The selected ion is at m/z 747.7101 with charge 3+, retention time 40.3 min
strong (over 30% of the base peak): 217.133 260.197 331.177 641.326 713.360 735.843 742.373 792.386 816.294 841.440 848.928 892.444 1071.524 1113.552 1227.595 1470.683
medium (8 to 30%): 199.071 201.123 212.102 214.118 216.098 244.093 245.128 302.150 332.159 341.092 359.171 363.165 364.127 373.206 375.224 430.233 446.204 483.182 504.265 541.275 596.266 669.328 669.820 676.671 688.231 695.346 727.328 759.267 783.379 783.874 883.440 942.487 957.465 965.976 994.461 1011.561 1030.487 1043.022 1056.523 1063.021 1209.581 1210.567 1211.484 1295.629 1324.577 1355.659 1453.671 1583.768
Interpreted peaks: 201.12: int. SL, 212.10: int. GGP, 214.12: b3, 216.10: int. NT, 217.13: int. PF-CO, 244.09: int. DQ, 245.13: int. PF, 260.20: y2, 302.15: int. GPF, 332.16: int. PFS, 359.17: int. GGPF, 375.22: y3, 483.18: int. THED, 504.27: y4, 641.33: y5, 669.33: y12-H2O++, 669.82: y12-NH3++, 676.67: y18+++, 727.33: y13-NH3++, 735.84: y13++, 742.37: y6, 783.38: y14-H2O++, 783.87: y14-NH3++, 792.39: y14++, 841.44: y7, 848.93: y15++, 883.44: y16-H2O++, 892.44: y16++, 942.49: y8, 957.47: y17-NH3++, 965.98: y17++, 1043.02: y19++, 1056.52: y9, 1063.02: y20-NH3++, 1071.52: y20++, 1113.55: y10, 1209.58: y11-H2O, 1210.57: y11-NH3, 1227.60: y11, 1355.66: y12, 1470.68: y13, 1583.77: y14
Ranking:
* VGGPFSLIDQNGNTVTHEDLK [very high, 99%]
Modified residues: none
Molecular formula: C97H153N27O34
Calculated monoisotopic mass: 2240.1073 Da
Error: +0.5 ppm
Intensity explained: 75%
Bonds covered: 19 of 20
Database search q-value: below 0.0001

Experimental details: Species sampled: Thermochaetoides thermophila. Sample details: material: purified mitochondrial complex I. The peptides result from digestion with trypsin. Run on Orbitrap Fusion Lumos, fragmented with HCD.